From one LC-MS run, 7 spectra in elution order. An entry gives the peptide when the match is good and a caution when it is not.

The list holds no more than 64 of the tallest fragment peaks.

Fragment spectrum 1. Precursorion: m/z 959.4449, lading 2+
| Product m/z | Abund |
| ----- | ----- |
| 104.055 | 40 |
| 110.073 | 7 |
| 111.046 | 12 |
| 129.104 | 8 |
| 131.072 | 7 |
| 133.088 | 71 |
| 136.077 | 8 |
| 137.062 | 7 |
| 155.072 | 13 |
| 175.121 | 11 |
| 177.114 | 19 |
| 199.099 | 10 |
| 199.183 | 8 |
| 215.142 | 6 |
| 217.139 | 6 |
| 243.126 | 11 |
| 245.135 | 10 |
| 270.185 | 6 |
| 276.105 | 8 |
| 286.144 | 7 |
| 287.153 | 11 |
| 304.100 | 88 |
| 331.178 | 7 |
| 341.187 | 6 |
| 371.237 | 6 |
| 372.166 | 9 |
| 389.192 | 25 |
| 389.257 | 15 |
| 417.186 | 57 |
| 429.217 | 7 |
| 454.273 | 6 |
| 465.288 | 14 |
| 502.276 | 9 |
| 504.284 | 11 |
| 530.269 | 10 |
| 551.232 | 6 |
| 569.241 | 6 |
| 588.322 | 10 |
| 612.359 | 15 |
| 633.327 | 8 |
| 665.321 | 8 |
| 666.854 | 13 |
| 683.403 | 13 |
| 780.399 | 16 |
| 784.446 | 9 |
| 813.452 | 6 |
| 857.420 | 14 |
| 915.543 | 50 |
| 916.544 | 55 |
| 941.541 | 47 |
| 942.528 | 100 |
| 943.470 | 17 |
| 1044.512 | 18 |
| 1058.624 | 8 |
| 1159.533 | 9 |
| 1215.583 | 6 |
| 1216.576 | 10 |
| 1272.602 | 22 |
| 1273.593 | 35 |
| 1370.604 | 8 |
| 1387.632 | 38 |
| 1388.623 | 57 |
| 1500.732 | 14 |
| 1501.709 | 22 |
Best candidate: GDMLIDGGN[Deamidated]TYFEDTIR, probability 85%; or GDMLIDGGNTYFEDTIR picked at isotope +1, probability 10%
A deamidated peptide is hard to tell from a heavier isotope of the unmodified one.
Ions assigned for the leading candidate: 175.121 is y1, 389.257 is y3, 504.284 is y4, 633.327 is y5, 780.399 is y6, 943.470 is y7, 1044.512 is y8, 1159.533 is y9, 1216.576 is y10, 1273.593 is y11, 1388.623 is y12, 1501.709 is y13, 304.100 is b3, 417.186 is b4, 530.269 is b5, 1370.604 is y12-H2O, 276.105 is a3, 389.192 is a4, 502.276 is a5, 286.144 is internal-IDG, 104.055 is immonium M, 136.077 is immonium Y

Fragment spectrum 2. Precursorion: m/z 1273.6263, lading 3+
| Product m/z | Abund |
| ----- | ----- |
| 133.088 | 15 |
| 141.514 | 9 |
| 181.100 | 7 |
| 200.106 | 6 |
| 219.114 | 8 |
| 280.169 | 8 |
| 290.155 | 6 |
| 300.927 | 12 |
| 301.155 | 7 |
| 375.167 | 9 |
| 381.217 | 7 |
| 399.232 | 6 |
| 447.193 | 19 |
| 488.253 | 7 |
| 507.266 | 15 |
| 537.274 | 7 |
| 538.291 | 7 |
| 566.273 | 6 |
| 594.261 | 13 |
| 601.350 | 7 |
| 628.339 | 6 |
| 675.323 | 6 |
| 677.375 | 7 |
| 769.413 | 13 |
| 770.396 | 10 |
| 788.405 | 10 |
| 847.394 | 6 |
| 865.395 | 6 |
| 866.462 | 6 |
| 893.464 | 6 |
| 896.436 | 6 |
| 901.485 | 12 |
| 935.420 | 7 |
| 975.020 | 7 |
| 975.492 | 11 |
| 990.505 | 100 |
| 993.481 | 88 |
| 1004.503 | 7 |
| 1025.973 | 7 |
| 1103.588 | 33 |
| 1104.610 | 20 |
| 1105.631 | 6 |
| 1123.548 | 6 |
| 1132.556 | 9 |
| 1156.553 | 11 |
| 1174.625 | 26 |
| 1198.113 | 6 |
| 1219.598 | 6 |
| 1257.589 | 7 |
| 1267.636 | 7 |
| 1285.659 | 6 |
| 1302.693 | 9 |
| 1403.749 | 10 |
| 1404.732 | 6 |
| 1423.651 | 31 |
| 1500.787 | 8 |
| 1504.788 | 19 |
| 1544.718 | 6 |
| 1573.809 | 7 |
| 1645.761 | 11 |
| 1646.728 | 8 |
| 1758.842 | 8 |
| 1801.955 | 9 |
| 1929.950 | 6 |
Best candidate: AFVDASYIHGASGM[Oxidation]PGYEFPTVTTQALPTDAVSAMAK picked at isotope +1, probability 90%
Ions assigned: 507.266 is y5, 677.375 is y7, 990.505 is y10, 1103.588 is y11, 1174.625 is y12, 1302.693 is y13, 1403.749 is y14, 1504.788 is y15, 1801.955 is y18, 901.485 is y18^2+, 975.020 is y19^2+, 1198.113 is y23^2+, 219.114 is b2, 1004.503 is b9, 1132.556 is b11, 1219.598 is b12, 1423.651 is b14, 935.420 is b18^2+, 1285.659 is y13-NH3, 200.106 is internal-QA, 301.155 is internal-TQA, 399.232 is internal-PTVT, 447.193 is internal-PGYE, 594.261 is internal-PGYEF, 628.339 is internal-PTVTTQ

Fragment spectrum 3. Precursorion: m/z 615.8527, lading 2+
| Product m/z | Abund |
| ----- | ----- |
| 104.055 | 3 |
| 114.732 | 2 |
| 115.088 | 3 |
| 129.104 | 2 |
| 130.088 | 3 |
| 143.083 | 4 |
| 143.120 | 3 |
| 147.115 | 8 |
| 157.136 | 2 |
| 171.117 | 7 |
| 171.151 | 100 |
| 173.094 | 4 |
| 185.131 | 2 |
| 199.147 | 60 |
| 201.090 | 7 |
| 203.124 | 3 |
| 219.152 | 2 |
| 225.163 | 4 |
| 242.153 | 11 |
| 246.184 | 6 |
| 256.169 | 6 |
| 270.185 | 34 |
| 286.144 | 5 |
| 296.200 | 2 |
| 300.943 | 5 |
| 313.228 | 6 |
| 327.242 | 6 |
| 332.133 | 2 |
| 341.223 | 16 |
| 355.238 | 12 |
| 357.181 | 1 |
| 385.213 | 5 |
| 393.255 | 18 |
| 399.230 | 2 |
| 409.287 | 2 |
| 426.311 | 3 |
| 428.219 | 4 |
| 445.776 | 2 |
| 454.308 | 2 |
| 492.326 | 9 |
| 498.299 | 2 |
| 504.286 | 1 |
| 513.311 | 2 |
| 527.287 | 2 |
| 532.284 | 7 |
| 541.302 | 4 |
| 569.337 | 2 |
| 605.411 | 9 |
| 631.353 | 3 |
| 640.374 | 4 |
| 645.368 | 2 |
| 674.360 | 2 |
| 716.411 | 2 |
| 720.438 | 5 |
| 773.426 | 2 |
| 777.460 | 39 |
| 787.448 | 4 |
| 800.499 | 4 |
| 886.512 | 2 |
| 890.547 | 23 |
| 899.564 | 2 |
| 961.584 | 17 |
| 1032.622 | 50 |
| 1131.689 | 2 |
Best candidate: AEMVDALIAAVK, probability 45%
Ions assigned: 147.115 is y1, 246.184 is y2, 800.499 is y8, 899.564 is y9, 201.090 is b2, 332.133 is b3, 129.104 is y1-H2O, 130.088 is y1-NH3, 173.094 is a2, 104.055 is immonium M

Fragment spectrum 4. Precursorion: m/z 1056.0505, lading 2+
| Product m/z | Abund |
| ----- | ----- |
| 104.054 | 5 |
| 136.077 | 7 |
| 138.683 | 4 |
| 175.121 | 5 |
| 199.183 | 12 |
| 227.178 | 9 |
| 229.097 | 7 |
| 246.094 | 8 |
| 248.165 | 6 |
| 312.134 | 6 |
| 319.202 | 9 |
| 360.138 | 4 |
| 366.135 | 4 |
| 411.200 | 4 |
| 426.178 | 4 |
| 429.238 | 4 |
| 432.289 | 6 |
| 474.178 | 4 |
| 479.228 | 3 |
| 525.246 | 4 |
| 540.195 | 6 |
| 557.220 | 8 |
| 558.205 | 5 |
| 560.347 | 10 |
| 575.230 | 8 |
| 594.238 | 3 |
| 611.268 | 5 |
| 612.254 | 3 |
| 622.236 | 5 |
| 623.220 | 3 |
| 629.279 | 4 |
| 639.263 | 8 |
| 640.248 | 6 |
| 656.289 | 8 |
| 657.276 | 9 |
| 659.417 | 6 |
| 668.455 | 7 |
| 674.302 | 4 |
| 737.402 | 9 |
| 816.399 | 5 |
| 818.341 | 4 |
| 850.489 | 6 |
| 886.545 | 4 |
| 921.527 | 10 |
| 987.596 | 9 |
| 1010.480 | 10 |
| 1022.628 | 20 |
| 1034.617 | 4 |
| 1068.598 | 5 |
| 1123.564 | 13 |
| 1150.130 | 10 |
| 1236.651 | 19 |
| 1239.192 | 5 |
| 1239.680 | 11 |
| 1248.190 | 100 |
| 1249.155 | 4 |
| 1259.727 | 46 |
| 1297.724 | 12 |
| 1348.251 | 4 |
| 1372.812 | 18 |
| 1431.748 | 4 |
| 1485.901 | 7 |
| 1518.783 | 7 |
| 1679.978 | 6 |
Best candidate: ILSDYSDDDVTNLVQLATK picked at isotope +1, probability 99%
Ions assigned: 248.165 is y2, 319.202 is y3, 432.289 is y4, 560.347 is y5, 659.417 is y6, 886.545 is y8, 987.596 is y9, 1431.748 is y13, 1518.783 is y14, 227.178 is b2, 429.238 is b4, 199.183 is a2, 136.077 is immonium Y

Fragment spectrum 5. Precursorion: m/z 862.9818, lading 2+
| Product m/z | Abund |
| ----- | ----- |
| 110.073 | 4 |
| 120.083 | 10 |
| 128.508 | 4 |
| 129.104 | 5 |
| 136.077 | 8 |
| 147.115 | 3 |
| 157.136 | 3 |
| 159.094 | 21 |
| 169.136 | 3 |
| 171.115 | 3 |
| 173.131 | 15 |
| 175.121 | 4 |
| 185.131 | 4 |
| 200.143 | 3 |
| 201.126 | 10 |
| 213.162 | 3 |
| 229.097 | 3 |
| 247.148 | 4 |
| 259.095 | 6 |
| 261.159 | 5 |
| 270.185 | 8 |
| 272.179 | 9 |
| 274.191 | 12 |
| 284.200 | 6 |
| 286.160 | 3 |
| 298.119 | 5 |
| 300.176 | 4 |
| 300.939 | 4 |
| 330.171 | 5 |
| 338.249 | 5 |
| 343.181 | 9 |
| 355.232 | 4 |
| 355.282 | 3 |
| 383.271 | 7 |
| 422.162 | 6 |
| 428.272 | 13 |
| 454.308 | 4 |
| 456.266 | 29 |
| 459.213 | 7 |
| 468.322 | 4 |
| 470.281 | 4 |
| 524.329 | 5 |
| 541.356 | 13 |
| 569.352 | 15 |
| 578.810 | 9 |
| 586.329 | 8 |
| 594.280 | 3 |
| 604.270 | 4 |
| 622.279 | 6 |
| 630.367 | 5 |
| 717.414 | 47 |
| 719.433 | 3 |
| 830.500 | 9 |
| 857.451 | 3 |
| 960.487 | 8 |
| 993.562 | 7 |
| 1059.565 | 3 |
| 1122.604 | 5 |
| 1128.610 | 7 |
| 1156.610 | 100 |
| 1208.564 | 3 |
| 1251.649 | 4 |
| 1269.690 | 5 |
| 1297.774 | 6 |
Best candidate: LGVWIPVGASDLQDVR, probability 99%
Termini: one end was not made by the enzyme
Ions assigned: 175.121 is y1, 274.191 is y2, 630.367 is y5, 960.487 is y9, 1059.565 is y10, 1156.610 is y11, 578.810 is y11^2+, 1269.690 is y12, 171.115 is b2, 270.185 is b3, 456.266 is b4, 569.352 is b5, 428.272 is a4, 541.356 is a5, 272.179 is internal-WI-CO, 286.160 is internal-VW, 300.176 is internal-WI, 343.181 is internal-GVW, 159.094 is immonium W

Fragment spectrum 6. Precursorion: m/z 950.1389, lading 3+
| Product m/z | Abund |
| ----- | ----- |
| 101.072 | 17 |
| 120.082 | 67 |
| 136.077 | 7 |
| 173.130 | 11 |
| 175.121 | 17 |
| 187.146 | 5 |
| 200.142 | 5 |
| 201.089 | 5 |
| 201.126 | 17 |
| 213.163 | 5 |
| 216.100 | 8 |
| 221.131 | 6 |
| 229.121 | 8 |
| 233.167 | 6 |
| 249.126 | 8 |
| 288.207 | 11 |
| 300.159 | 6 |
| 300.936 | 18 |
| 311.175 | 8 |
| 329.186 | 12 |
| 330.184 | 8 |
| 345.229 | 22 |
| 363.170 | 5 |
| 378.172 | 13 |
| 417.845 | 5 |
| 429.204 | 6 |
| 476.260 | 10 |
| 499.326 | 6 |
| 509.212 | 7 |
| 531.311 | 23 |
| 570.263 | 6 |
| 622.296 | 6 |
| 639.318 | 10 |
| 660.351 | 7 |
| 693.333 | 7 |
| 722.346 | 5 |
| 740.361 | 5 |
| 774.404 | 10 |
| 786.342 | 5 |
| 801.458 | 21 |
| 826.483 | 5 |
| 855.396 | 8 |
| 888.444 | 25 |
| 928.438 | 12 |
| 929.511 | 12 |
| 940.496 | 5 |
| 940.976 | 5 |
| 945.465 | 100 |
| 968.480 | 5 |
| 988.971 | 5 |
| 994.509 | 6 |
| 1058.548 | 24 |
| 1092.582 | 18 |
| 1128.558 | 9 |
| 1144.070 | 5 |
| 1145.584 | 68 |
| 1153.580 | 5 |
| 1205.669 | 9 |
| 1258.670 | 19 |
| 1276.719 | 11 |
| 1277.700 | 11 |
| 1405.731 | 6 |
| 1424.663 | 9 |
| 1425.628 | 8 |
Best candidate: LSQFYTDLNTDGSFISLGNNEWGLR picked at isotope +1, probability 95%
Ions assigned: 175.121 is y1, 288.207 is y2, 345.229 is y3, 531.311 is y4, 660.351 is y5, 774.404 is y6, 888.444 is y7, 945.465 is y8, 1058.548 is y9, 1145.584 is y10, 1258.670 is y11, 1405.731 is y12, 201.126 is b2, 329.186 is b3, 476.260 is b4, 639.318 is b5, 855.396 is b7, 968.480 is b8, 928.438 is y8-NH3, 1128.558 is y10-NH3, 311.175 is b3-H2O, 622.296 is b5-NH3, 1424.663 is b13-H2O, 1425.628 is b13-NH3, 173.130 is a2, 216.100 is internal-SQ, 229.121 is internal-DL, 363.170 is internal-SQF, 101.072 is immonium Q, 120.082 is immonium F, 136.077 is immonium Y

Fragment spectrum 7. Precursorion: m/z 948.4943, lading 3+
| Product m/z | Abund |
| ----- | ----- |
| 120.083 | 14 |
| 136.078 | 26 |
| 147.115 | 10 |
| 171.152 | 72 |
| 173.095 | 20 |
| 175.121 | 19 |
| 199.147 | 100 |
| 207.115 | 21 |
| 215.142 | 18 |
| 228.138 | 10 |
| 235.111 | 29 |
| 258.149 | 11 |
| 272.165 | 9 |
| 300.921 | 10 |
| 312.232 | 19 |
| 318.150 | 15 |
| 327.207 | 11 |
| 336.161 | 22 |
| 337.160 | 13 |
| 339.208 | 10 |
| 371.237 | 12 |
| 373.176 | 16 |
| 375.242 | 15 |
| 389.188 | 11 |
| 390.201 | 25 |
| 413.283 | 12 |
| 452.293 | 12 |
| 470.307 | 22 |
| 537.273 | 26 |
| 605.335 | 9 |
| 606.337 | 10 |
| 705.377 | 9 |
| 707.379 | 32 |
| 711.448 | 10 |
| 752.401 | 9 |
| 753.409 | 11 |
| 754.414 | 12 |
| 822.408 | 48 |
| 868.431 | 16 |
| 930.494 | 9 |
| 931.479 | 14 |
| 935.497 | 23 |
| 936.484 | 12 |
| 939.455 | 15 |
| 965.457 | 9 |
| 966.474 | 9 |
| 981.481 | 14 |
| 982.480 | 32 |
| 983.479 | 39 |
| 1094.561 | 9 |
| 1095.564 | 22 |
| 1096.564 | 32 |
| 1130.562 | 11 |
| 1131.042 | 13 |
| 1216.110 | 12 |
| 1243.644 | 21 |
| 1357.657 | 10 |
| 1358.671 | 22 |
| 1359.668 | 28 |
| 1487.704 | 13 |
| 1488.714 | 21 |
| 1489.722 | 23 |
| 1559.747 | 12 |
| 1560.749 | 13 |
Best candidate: VVITGLGAVTPLGNDTETFLNGIFNEK and an aluminium ion in place of three protons (+23.958 Da), position not fixed by the fragments, probability 40%
Ions assigned: 147.115 is y1, 390.201 is y3, 537.273 is y4, 707.379 is y6, 1131.042 is y21^2+, 1216.110 is y23^2+, 199.147 is b2, 312.232 is b3, 413.283 is b4, 470.307 is b5, 711.448 is b8, 258.149 is y2-H2O, 373.176 is y3-NH3, 452.293 is b5-H2O, 171.152 is a2, 228.138 is internal-GLG, 272.165 is internal-ITG, 120.083 is immonium F

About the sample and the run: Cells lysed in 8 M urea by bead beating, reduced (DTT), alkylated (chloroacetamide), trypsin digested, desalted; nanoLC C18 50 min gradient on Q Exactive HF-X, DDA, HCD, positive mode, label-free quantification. Recorded for this sample: material: bacterial cells; medium: meat simulation medium; time: exponential growth phase. The proteins underwent trypsin digestion. Precursors were fragmented using HCD; instrument: Q Exactive HF-X.